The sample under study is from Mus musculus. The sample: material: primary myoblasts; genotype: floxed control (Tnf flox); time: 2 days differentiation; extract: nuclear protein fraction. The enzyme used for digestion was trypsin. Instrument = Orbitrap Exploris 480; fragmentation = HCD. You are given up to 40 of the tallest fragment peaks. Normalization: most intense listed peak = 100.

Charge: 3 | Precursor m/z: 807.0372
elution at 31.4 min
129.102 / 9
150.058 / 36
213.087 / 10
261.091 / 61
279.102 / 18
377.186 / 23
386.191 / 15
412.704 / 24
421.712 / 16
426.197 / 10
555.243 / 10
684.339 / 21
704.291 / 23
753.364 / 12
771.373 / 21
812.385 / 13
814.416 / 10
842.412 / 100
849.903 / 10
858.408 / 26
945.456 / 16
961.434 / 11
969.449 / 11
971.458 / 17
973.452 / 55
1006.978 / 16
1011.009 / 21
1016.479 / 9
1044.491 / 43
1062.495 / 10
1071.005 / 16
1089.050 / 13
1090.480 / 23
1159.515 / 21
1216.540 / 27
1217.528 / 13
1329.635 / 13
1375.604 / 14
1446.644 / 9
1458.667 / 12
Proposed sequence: RLNEGNSAMAN[Deamidated]GIEKEPEAQEM 0.99
Mods: deamidation on N11 | Chemical formula: C97H159N29O39S2 | Share of listed intensity explained: 88% | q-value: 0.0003 | Source protein: Septin-9 (Septin9, Q80UG5) | Residues: 562-583 | Protein's organism: Mus musculus | Precursor neutral mass: 2418.090 Da | Residues whose order the peaks leave open: R1-N6, K15-E16, P17-E18
Matched peaks: 842.41 = b8+, 261.09 = y2-H2O+, 973.45 = b9+, 1044.49 = b10+, 150.06 = y1+, 1216.54 = b12+, 858.41 = b16++, 412.70 = b8-H2O++, 377.19 = b7-H2O++, 1090.48 = y9+, 704.29 = y6+, 1159.52 = b11+, 684.34 = b6+, 771.37 = b7+, 279.10 = y2+, 971.46 = b18++, 1006.98 = b19++, 945.46 = a9+, 1071.01 = b20++, 421.71 = b8++, 386.19 = b7++, 1375.60 = y12+, 1329.64 = b13+, 753.36 = b7-H2O+, 1458.67 = b14+, 961.43 = y8+, 1062.50 = b20-NH3++, 814.42 = a8+, 555.24 = int. PEAQE, 426.20 = int. PEAQ, 849.90 = b16-NH3++, 1446.64 = y13+